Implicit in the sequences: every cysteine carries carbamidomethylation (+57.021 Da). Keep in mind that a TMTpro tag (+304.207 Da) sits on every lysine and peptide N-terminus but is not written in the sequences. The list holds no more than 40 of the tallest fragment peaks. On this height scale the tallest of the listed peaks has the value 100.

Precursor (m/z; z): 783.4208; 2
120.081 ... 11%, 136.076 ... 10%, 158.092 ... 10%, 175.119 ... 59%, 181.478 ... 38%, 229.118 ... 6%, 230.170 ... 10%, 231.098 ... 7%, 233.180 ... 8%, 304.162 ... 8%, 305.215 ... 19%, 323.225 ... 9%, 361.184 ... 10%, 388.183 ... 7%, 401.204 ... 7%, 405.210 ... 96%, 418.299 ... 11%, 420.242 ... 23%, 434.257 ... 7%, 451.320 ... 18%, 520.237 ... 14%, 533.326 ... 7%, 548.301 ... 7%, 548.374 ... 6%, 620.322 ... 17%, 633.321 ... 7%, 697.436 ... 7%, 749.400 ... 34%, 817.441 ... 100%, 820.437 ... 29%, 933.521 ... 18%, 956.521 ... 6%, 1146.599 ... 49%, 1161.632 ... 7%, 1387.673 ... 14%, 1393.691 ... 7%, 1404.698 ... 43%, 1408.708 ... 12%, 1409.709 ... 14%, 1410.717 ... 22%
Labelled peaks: 175.119 y1 +R, 304.162 y2 +E, 405.210 y3 +T, 520.237 y4 +D, 633.321 y5 +L, 817.441 y7 +AL, 1146.599 y10 +LTD, 420.242 b1 +D, 533.326 b2 +L, 749.400 b4 +TD, 820.437 b5 +A, 933.521 b6 +L, 1161.632 b8 +LD, 158.092 y1-NH3, 388.183 y3-NH3, 229.118 internal LD, 231.098 internal TE, 401.204 internal LTDA, 305.215 cleaved tag
Sequence: DLTDALLDTER, near certain, 99%
Chemical formula: C60[13C]7H113N15[15N]2O25
Precursor mass error: +0.1 ppm
Intensity explained: 64%
Bond coverage: 9 of 10
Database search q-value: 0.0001
Protein match: Autophagy-related protein 2 homolog A (Atg2a, Q6P4T0)
Position in protein: 1262-1272
Protein's organism: Mus musculus
Observed mass: 1564.827 Da
Residues the ladder does not order: T3-D4

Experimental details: Organisms in this study: Homo sapiens and Mus musculus. The sample: run type: fraction series; material: hippocampus; tmt channels: wild type and Crbn knockout mice (4 each); fraction: 14. Proteins were digested with trypsin. Spectra were recorded on Orbitrap Eclipse using HCD fragmentation.